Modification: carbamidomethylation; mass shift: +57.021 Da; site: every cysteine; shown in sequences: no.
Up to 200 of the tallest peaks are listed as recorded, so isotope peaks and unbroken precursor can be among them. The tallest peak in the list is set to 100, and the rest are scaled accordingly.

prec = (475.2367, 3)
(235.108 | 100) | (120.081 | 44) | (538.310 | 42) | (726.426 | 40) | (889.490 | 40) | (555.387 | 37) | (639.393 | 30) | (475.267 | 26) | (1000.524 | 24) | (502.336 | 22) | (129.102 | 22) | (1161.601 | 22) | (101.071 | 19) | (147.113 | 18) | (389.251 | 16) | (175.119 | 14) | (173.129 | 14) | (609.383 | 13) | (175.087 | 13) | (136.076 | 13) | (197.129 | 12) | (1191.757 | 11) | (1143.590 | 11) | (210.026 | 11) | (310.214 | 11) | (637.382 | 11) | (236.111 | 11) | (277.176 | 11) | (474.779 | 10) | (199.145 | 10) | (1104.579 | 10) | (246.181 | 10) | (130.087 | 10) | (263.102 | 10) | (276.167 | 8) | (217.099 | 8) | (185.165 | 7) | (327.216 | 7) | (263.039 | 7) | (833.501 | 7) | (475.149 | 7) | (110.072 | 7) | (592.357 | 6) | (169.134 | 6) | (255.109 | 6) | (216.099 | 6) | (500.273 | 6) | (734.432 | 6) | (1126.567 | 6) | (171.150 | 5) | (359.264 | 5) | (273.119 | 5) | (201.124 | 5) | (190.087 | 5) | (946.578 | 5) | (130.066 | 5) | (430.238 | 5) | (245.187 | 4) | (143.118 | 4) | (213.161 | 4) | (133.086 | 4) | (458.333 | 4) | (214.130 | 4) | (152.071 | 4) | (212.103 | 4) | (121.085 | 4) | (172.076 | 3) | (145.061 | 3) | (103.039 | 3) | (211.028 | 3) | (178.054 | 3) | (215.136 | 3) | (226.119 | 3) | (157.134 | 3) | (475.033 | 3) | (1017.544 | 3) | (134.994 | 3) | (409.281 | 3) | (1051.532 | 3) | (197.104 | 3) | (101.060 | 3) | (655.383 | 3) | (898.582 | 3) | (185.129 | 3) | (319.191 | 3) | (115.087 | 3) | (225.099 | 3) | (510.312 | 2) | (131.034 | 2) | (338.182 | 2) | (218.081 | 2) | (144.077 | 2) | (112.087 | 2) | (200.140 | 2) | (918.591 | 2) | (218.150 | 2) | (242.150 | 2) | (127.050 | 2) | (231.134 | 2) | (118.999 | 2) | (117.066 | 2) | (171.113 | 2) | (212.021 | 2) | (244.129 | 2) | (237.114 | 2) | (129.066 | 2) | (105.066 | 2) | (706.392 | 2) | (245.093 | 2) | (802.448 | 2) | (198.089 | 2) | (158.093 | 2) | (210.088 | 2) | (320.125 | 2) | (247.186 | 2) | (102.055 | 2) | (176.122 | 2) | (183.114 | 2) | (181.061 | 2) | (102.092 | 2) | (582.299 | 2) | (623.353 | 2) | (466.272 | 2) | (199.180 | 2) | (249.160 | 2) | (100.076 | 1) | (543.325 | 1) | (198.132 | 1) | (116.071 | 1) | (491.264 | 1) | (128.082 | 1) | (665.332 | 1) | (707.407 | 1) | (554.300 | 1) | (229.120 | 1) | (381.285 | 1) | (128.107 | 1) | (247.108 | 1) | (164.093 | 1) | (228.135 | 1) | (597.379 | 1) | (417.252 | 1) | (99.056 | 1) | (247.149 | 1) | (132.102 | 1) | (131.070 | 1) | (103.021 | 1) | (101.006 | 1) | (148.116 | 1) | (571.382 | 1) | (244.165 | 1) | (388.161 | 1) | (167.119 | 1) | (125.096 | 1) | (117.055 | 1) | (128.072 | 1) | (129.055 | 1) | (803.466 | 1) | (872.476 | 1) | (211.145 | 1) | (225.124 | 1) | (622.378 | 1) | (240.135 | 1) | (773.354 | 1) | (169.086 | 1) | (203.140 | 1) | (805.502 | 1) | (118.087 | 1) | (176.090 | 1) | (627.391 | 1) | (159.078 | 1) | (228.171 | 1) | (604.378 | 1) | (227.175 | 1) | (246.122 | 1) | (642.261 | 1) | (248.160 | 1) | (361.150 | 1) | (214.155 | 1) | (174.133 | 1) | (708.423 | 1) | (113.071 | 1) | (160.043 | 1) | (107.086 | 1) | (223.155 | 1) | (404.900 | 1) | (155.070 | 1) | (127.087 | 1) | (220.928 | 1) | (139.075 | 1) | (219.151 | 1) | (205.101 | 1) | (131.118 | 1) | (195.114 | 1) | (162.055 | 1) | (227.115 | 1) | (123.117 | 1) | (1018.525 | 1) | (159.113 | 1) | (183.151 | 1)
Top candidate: DFGSQYSHLITR (prob. 99%)
Modifications: none; Error: -0.6 ppm; Intensity explained: 45%; Cleavages seen: 10 of 11; Neutral mass: 1422.688 Da; Peptide ends: one end was not made by the enzyme; Order taken from the database: D1-F2
Fragment assignments: {"101.071": "imm. Q", "110.072": "imm. H", "112.087": "imm. R-NH3", "117.066": "internal-GS-CO", "120.081": "imm. F", "121.085": "imm. F M+1", "127.050": "internal-GS-H2O", "136.076": "imm. Y", "145.061": "internal-GS", "158.093": "y(1)-NH3", "175.119": "y(1)", "176.122": "y(1) M+1", "197.104": "internal-SH-CO", "198.089": "internal-SQ-H2O", "199.180": "internal-LI-CO", "216.099": "internal-SQ", "225.099": "internal-SH", "227.175": "internal-LI", "235.108": "a(2)", "236.111": "a(2) M+1", "237.114": "a(2) M+2", "245.093": "b(2)-H2O", "255.109": "internal-GSQ-H2O", "263.102": "b(2)", "273.119": "internal-GSQ", "276.167": "y(2)", "320.125": "b(3)", "338.182": "internal-SHL", "388.161": "internal-YSH", "389.251": "y(3)", "500.273": "y(8)-H2O^2+", "502.336": "y(4)", "639.393": "y(5)", "726.426": "y(6)", "889.490": "y(7)", "1000.524": "y(8)-NH3", "1017.544": "y(8)", "1104.579": "y(9)", "1143.590": "y(10)-H2O", "1161.601": "y(10)"}

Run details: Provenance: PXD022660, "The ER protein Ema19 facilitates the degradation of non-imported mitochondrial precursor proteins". Organisms in this study: Chlamydomonas reinhardtii and Saccharomyces cerevisiae. Sample conditions: material: cell lysate; medium: full medium with 2% glucose; extract: GFP-Trap co-immunoprecipitation, on-bead tryptic digest. The sample was digested using trypsin. MS/MS acquired on Q Exactive HF. Fragment m/z values are singly charged equivalents where a charge could be assigned, and as recorded otherwise.